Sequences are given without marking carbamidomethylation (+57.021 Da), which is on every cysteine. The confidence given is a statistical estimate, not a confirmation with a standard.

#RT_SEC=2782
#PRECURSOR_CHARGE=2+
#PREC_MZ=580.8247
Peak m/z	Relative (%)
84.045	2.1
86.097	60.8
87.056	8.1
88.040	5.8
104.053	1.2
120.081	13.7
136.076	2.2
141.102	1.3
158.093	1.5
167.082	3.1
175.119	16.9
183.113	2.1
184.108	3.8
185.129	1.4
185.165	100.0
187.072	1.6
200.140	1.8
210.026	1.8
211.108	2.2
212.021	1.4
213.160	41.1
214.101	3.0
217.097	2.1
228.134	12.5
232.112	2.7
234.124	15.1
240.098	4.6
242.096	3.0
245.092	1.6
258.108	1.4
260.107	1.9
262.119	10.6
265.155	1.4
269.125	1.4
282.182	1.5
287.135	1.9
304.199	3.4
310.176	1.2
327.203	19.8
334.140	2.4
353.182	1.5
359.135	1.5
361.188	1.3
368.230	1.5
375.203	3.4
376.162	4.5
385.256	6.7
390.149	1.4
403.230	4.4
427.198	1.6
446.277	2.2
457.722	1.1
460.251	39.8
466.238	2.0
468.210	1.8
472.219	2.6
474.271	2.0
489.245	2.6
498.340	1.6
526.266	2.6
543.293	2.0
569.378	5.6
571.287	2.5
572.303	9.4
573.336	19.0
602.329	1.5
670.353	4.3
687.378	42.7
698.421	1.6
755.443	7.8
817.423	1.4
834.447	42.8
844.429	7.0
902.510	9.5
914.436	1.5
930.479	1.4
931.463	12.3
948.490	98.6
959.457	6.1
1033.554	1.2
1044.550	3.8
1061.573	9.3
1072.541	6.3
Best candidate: VLNFNLGVER
How sure: 0.99
Other contenders: none found
PTMs: none
Monoisotopic mass: 1159.6350 Da
Intensity explained: 81%
Protein match: Bifunctional arginine dihydrolase/ornithine cyclodeaminase ArgZ (argZ, P74535)
Residues whose order the peaks leave open: V8-E9
Fragment assignments: 185.165 = a(2)+ | 948.490 = y(8)+ | 86.097 = L/I immonium | 834.447 = y(7)+ | 687.378 = y(6)+ | 213.160 = b(2)+ | 460.251 = y(4)+ | 327.203 = b(3)+ | 573.336 = y(5)+ | 175.119 = y(1)+ | 234.124 = int(NF-CO) | 120.081 = F immonium | 228.134 = int(LN) | 931.463 = y(8)-NH3+ | 262.119 = int(NF) | 1061.573 = y(9)+ | 87.056 = N immonium | 376.162 = int(NFN) | 403.230 = y(3)+ | 670.353 = y(6)-NH3+ | 1044.550 = y(9)-NH3+ | 375.203 = int(LNF) | 489.245 = int(LNFN) | 571.287 = b(5)-NH3+ | 446.277 = a(4)+ | 84.045 = E-H2O immonium | 474.271 = b(4)+ | 466.238 = y(8)-NH3++ | 287.135 = y(2)-NH3+ | 200.140 = int(LN-CO) | 158.093 = y(1)-NH3+ | 930.479 = y(8)-H2O+ | 817.423 = y(7)-NH3+ | 310.176 = b(3)-NH3+

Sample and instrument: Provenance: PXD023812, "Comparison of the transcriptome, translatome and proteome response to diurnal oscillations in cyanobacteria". The origin of the sample is Synechocystis sp. PCC 6803 substr. GT-I. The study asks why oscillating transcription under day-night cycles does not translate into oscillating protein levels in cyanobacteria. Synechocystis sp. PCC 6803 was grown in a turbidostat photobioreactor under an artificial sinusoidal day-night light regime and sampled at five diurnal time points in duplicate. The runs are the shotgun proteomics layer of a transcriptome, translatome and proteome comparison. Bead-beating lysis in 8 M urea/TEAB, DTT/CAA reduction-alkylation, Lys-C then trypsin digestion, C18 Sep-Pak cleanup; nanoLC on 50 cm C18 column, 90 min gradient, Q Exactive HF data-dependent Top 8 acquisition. The sample: strain: PCC 6803 substrain GT-I; material: cells; medium: BG-11; setting: turbidostat photobioreactor, artificial day-night light regime, 7% CO2. Digestion enzyme: trypsin. Peptides were fragmented with HCD and the spectra were recorded on Q Exactive HF.